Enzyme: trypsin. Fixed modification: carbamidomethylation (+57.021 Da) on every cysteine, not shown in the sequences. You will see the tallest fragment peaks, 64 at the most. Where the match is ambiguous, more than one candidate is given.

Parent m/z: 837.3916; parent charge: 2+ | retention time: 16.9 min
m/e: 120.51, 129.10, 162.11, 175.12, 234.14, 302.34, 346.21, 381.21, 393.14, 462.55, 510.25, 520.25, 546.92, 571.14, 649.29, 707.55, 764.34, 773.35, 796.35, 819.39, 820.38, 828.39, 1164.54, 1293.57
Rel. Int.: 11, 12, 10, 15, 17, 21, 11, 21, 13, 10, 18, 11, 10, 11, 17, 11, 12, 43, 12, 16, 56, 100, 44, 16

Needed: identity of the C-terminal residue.
It is lysine (K).

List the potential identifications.
YRAEETKNGDEFSK
Confidence: secure, 99%

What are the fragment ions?
y1-H2O (129.10), y2 (234.14), y3 (381.21), y4 (510.25), b4 (520.25), b5 (649.29), b13++ (764.34), y7 (796.35), p-H2O++ (828.39), b10 (1164.54), b11 (1293.57)

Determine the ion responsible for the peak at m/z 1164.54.
Peak at m/z 1164.54, assigned b10: the first 10 residues (YRAEETKNGD), charge 1+.

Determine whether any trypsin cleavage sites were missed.
No cut occurred after R2 and K7, so the count is 2.

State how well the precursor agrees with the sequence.
The mass error is -0.4 ppm, as the calculated m/z is 837.3919.

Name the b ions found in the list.
b4, b5, b10, b11 and b13.